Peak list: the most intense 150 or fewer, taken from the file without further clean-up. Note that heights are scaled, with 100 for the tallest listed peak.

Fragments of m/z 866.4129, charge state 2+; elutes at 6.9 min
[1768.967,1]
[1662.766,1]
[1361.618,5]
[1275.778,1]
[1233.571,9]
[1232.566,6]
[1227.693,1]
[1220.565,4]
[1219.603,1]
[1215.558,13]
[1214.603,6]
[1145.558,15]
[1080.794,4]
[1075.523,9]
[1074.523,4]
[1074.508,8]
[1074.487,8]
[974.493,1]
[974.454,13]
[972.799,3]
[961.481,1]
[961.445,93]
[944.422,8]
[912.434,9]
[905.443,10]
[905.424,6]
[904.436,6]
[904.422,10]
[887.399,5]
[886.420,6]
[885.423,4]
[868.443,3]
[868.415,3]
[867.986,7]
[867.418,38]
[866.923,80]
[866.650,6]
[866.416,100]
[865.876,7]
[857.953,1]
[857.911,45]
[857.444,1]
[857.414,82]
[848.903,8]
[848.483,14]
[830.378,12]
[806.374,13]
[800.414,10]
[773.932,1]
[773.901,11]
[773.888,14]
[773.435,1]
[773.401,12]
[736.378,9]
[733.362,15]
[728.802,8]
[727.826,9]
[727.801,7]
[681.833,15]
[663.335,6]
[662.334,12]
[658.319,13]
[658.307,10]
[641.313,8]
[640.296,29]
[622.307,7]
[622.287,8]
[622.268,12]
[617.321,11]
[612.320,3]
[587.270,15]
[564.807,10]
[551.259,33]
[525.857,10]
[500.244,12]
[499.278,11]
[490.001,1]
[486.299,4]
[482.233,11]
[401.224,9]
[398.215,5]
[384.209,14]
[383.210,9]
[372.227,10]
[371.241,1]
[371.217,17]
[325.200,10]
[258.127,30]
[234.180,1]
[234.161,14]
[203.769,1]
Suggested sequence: [Carbamidomethyl]-EAIESAIGGNAYQHSK
Assignment confidence: 85%
Other possibilities: none found
Molecular formula: C73H114N22O27
Error: -6.4 ppm
Matched intensity: 59%
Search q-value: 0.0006
Marked peaks: [(662.334, "y5"), (733.362, "y6"), (904.422, "y8"), (961.445, "y9"), (1074.523, "y10"), (1145.558, "y11"), (773.401, "y15(2+)"), (500.244, "b4"), (587.270, "b5"), (658.307, "b6"), (885.423, "b9"), (1233.571, "b12"), (1361.618, "b13"), (830.378, "y7-17"), (886.420, "y8-18"), (887.399, "y8-17"), (944.422, "y9-17"), (1214.603, "y12-18"), (482.233, "b4-18"), (640.296, "b6-18"), (1215.558, "b12-18"), (857.414, "p-18(2+)"), (866.416, "p(2+)"), (663.335, "y5 isotope"), (773.901, "y15(2+) isotope"), (857.911, "p-18(2+) isotope"), (866.923, "p(2+) isotope"), (867.418, "p(2+) 2nd isotope"), (905.424, "y8 isotope")]

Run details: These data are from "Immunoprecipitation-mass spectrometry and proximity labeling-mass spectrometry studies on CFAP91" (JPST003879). The analysed material came from Mus musculus. The sample: method: nanoLC-MS/MS, timsTOF Pro. Proteins were proteolysed with trypsin.